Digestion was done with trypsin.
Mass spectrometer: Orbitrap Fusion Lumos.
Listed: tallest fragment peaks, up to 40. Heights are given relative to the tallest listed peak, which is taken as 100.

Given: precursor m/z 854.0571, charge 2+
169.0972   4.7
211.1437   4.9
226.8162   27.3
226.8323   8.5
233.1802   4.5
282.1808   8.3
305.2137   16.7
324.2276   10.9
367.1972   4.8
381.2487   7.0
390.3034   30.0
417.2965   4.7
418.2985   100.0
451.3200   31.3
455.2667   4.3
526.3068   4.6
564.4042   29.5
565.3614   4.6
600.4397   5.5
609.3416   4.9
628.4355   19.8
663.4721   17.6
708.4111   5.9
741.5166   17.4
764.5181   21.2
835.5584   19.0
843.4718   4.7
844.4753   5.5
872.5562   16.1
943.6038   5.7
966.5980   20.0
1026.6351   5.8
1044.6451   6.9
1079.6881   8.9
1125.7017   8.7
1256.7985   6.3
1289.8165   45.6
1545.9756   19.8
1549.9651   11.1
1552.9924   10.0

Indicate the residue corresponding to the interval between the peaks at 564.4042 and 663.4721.
Gap: 99.0679 | Match: valine (V) | Residue mass: 99.0684

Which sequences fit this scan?
- (tmtpro)-LPLLMATVLK(tmtpro) (0.99)

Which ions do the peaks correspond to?
b1 = 418.30 | y9 = 1289.82 | y1 = 451.32 | a1 = 390.30 | y2 = 564.40 | y4 = 764.52 | y6 = 966.60 | b3 = 628.44 | y5 = 835.56 | y3 = 663.47 | b4 = 741.52 | whole tag = 305.21 | b5 = 872.56 | int(PLL) = 324.23 | y7 = 1079.69 | b8-H2O = 1125.70 | b7 = 1044.65 | b9 = 1256.80 | b7-H2O = 1026.64 | b6 = 943.60 | a3 = 600.44 | int(PL) = 211.14 | int(PLLMA) = 526.31 | int(PLLM) = 455.27

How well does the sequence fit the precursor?
The m/z calculates to 854.0585, so the error is -1.7 ppm.